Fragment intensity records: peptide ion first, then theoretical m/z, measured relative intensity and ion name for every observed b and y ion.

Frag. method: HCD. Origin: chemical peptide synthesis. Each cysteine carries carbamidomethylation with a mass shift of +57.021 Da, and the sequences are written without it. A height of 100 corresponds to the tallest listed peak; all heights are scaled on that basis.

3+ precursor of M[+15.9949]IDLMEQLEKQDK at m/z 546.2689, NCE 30
147.113=11.0 "y1";261.127=12.0 "b2";262.140=7.0 "y2";376.154=9.0 "b3";380.714=2.0 "y6++";390.198=8.0 "y3"
444.743=8.0 "y7++";489.238=6.0 "b4";509.264=18.0 "y8++";518.293=14.0 "y4";574.784=35.0 "y9++";620.278=2.0 "b5"
631.326=29.0 "y10++";647.336=16.0 "y5";688.840=100.0 "y11++";745.382=20.0 "y12++";760.420=16.0 "y6";888.479=9.0 "y7"
1017.521=11.0 "y8";1148.562=5.0 "y9"

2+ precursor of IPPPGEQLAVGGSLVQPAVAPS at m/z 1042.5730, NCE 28
203.103=100.0 "y2";211.144=3.0 "b2";274.140=50.0 "y3";373.208=2.0 "y4";541.298=39.0 "y6";669.357=7.0 "y7"
719.372=7.0 "b7";832.456=6.0 "b8";903.493=14.0 "b9";1002.562=32.0 "b10";1059.583=5.0 "b11";1116.605=4.0 "b12"
1203.637=13.0 "b13";1316.721=17.0 "b14";1415.789=35.0 "b15";1543.848=54.0 "b16";1711.938=2.0 "b18";1811.006=8.0 "b19"
1882.043=8.0 "b20"

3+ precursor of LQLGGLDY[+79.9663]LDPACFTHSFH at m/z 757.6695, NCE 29
156.077=17.0 "y1";242.150=100.0 "b2";303.145=4.0 "y2";355.234=16.0 "b3";390.177=6.0 "y3";527.236=7.0 "y4"
552.240=52.0 "y9++";609.753=6.0 "y10++";628.284=8.0 "y5";775.352=17.0 "y6";787.810=7.0 "y12++";845.324=24.0 "y13++"
901.866=6.0 "y14++";930.377=23.0 "y15++";935.383=22.0 "y7";958.887=62.0 "y16++";1006.420=8.0 "y8";1015.429=80.0 "y17++"
1103.473=98.0 "y9";1168.529=16.0 "b10";1218.500=17.0 "y10";1331.584=6.0 "y11"

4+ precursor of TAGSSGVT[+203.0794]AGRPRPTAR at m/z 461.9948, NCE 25
173.092=11.0 "b2";481.267=2.0 "y12+++";510.278=6.0 "y13+++";539.289=7.0 "y14+++";558.296=100.0 "y15+++";581.975=16.0 "y16+++"